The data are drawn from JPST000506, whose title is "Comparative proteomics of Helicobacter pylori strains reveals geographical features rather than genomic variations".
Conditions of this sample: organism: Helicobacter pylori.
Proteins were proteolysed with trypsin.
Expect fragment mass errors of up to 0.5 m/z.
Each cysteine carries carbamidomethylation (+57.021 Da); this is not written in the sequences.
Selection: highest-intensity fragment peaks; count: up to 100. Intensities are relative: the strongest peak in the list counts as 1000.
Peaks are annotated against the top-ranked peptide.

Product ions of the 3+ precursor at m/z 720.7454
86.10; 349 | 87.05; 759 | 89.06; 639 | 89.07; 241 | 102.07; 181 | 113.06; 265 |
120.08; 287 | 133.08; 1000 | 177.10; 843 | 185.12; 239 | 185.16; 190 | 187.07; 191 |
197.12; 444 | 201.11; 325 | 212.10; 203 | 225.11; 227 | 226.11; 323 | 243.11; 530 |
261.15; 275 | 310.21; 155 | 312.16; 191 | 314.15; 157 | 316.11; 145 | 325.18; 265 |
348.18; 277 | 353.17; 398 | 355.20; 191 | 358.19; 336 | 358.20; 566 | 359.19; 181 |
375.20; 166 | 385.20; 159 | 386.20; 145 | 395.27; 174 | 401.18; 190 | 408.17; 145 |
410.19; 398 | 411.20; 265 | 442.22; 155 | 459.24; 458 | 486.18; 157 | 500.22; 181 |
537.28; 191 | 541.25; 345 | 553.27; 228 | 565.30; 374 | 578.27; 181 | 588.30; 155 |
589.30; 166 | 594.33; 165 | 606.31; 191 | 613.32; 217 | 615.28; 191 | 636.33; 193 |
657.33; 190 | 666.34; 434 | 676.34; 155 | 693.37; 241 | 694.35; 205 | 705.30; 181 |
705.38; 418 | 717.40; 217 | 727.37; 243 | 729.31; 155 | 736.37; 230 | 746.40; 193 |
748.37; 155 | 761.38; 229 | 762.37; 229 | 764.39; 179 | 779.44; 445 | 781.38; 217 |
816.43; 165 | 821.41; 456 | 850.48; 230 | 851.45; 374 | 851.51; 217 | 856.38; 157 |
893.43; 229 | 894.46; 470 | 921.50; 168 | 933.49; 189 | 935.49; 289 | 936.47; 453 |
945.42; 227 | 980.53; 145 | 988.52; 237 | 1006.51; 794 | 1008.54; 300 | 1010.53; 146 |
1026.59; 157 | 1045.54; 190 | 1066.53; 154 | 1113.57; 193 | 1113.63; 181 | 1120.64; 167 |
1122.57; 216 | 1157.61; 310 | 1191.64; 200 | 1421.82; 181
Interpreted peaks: none
Proposed sequence: no peptide assigned